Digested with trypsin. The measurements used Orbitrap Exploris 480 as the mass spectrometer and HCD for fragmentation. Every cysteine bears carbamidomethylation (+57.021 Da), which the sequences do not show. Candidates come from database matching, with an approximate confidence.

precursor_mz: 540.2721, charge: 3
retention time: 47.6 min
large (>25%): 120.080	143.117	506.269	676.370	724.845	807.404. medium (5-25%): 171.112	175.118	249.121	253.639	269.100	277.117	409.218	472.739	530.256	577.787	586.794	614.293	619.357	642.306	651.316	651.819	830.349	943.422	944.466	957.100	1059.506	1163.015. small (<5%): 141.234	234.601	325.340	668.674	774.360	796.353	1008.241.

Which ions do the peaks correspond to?
120.080 -> immonium F; 143.117 -> a2; 171.112 -> b2; 175.118 -> y1; 249.121 -> FE-CO internal; 253.639 -> y4(2+); 277.117 -> FE internal; 409.218 -> y3; 472.739 -> y8(2+); 506.269 -> y4; 530.256 -> y9(2+); 577.787 -> y10-H2O(2+); 586.794 -> y10(2+); 619.357 -> y5; 642.306 -> y11-H2O(2+); 651.316 -> y11(2+); 651.819 -> y11(2+) iso1; 676.370 -> y6; 724.845 -> y12(2+); 807.404 -> y7; 943.422 -> b8; 944.466 -> y8; 1059.506 -> y9

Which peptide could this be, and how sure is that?
AVFELDHMGLPFSR
Conf.: 99%

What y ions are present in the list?
y1, y3, y4, y5, y6, y7, y8, y9, y10, y11 and y12.

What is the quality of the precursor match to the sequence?
Computed m/z 540.2731, giving -1.8 ppm error.

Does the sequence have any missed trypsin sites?
Missed sites: 0.